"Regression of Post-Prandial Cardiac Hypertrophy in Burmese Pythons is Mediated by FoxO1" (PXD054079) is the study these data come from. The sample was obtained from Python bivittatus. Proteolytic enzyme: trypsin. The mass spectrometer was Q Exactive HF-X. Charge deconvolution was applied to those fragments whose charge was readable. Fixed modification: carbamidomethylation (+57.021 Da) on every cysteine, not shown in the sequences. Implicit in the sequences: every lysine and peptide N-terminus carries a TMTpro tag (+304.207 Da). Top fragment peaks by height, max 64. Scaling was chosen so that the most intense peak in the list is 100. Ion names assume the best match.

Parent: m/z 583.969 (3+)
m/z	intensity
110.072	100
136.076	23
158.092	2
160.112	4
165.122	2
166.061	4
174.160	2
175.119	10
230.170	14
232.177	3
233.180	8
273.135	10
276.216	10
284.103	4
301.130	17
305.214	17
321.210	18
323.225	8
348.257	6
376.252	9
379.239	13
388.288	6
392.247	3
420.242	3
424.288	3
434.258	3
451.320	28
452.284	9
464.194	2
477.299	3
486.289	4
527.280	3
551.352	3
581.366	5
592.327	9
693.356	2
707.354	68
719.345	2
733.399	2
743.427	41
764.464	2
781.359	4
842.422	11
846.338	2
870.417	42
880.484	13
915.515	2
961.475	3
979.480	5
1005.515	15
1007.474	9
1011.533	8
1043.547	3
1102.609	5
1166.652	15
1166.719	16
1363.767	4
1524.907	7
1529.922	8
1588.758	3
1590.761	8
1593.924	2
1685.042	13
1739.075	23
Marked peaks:
451.320 y1
743.427 y3
880.484 y4
1043.547 y5
376.252 b1
477.299 b2
592.327 b3
707.354 b4
870.417 b5
1007.474 b6
348.257 a1
842.422 a5
979.480 a6
273.135 YH-CO internal
301.130 YH internal
464.194 YHY internal
110.072 imm H
136.076 imm Y
305.214 intact tag
Proposed peptide: ATDDYHYEK
Reliability: 0.99
Elemental formula: C66[13C]14H118N14[15N]4O25; Monoisotopic mass: 1748.8867 Da; Bond coverage: 7 of 8; From protein: Telomere length and silencing protein 1 homolog (CUNH9orf78, A0A9F2QZC5); Organism: Python bivittatus; Order not shown by the fragments: Y7-E8